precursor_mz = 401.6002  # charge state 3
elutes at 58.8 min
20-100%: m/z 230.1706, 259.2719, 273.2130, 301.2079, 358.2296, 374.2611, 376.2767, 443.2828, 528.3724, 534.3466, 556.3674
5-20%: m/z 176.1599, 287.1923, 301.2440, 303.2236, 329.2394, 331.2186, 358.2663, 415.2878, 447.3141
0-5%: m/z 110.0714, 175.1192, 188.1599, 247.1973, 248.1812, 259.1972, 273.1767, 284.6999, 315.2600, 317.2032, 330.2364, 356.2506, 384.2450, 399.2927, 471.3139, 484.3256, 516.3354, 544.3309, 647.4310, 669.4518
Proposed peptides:
  [TMT6plex]-VNLLSAK[TMT6plex] 0.99
Formula: C49[13C]8H101N11[15N]2O14; Calculated monoisotopic mass: 1201.7800 Da; Intensity explained: 47%; Backbone bonds with an ion: 6 of 6; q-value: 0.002; Source protein: RNA polymerase sigma factor SigA (sigA, P06224); Organism: Bacillus subtilis; Observed mass: 1201.779 Da
Peak identities:
230.1706 tag ion
301.2440 a1
329.2394 b1
358.2663 y1-H2O
376.2767 y1
415.2878 a2
443.2828 b2
447.3141 y2
516.3354 y3-H2O
528.3724 a3
534.3466 y3
556.3674 b3
647.4310 y4
669.4518 b4

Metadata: This one is from Bacillus subtilis PY79. Sample conditions: strain: PY79; material: mature spores; extract: high pH reversed-phase peptide fraction; fraction: 7. Proteins were cut into peptides with trypsin. Spectra from Orbitrap Fusion.